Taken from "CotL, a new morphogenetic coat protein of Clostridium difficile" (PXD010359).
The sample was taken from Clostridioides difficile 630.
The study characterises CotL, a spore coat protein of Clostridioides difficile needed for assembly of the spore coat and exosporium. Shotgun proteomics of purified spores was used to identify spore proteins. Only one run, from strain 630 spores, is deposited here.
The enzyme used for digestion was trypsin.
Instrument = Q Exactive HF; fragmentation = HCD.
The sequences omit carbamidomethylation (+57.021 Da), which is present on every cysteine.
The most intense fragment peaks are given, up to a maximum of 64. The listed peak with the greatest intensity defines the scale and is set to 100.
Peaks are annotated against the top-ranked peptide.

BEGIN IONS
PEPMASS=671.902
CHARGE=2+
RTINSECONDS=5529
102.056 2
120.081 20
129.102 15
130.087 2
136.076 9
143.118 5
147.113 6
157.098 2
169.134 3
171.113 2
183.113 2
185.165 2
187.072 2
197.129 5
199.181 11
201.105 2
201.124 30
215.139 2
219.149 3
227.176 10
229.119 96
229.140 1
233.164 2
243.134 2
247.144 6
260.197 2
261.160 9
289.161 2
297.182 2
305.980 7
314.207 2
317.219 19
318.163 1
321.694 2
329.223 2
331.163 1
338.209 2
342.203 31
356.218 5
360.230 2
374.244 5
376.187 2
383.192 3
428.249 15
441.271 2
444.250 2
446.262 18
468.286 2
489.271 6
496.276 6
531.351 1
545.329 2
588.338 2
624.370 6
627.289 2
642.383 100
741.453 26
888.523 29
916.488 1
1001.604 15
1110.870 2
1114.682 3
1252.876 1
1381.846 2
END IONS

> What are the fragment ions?
| m/z | ion |
|---|---|
| 147.11 | y_1 |
| 260.20 | y_2 |
| 317.22 | y_3 |
| 446.26 | y_4 |
| 545.33 | y_5 |
| 642.38 | y_6 |
| 321.69 | y_6 2+ |
| 741.45 | y_7 |
| 888.52 | y_8 |
| 1001.60 | y_9 |
| 1114.68 | y_10 |
| 229.12 | b_2 |
| 342.20 | b_3 |
| 129.10 | y_1-H2O |
| 130.09 | y_1-NH3 |
| 428.25 | y_4-H2O |
| 624.37 | y_6-H2O |
| 201.12 | a_2 |
| 314.21 | a_3 |
| 143.12 | int GL-CO |
| 169.13 | int VP-CO |
| 171.11 | int GL |
| 187.07 | int EG |
| 197.13 | int VP |
| 199.18 | int IL-CO |
| 215.14 | int EI-CO |
| 219.15 | int FV-CO |
| 227.18 | int IL |
| 233.16 | int LF-CO |
| 243.13 | int EI |
| 247.14 | int FV |
| 261.16 | int LF |
| 338.21 | int EIL-H2O |
| 356.22 | int EIL |
| 360.23 | int LFV |
| 374.24 | int ILF |
| 383.19 | int PVEG |
| 496.28 | int PVEGL |
| 102.06 | imm(E) |
| 120.08 | imm(F) |

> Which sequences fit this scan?
VEILFVPVEGLK - 0.99

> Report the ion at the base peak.
At m/z 642.383 the ion is y_6, which denotes the last 6 residues (PVEGLK), charge 1+.

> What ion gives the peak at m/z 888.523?
The peak at m/z 888.523 is assigned to y_8, which represents the last 8 residues (FVPVEGLK), charge 1+.